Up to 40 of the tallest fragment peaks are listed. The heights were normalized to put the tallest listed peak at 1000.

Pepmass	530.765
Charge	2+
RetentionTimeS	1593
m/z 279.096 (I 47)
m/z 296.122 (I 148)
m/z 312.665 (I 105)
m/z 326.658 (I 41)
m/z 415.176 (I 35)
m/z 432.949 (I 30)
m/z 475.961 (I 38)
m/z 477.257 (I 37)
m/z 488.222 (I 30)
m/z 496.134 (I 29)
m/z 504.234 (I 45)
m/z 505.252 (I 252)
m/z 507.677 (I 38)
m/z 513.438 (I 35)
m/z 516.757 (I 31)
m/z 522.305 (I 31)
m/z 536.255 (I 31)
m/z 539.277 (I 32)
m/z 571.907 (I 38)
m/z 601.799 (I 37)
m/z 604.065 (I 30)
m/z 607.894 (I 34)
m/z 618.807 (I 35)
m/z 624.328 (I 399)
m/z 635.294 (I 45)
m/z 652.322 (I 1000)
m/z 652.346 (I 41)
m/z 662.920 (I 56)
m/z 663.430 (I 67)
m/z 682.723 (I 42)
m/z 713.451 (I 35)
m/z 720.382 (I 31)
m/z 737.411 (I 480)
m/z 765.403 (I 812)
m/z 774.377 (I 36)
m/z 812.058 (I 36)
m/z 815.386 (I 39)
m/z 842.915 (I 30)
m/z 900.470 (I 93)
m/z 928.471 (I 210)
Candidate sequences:
1) SRFNFIYN	90%
Modifications: none | Elemental formula: C50H69N13O13 | Protein match: Cleavage and polyadenylation specificity factor subunit 5 (Nudt21, Q9CQF3) | Species: Mus musculus | Precursor neutral mass: 1059.515 Da | Order not shown by the fragments: S1-N4
Interpreted peaks: 296.12 -> y2, 505.25 -> b4, 652.32 -> b5, 326.66 -> b5++, 765.40 -> b6, 928.47 -> b7, 279.10 -> y2-NH3, 488.22 -> b4-NH3, 635.29 -> b5-NH3, 477.26 -> a4, 624.33 -> a5, 737.41 -> a6, 900.47 -> a7

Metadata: Sampled organism(s): Mus musculus. No protease was used to prepare these peptides. Analysis was carried out on timsTOF HT.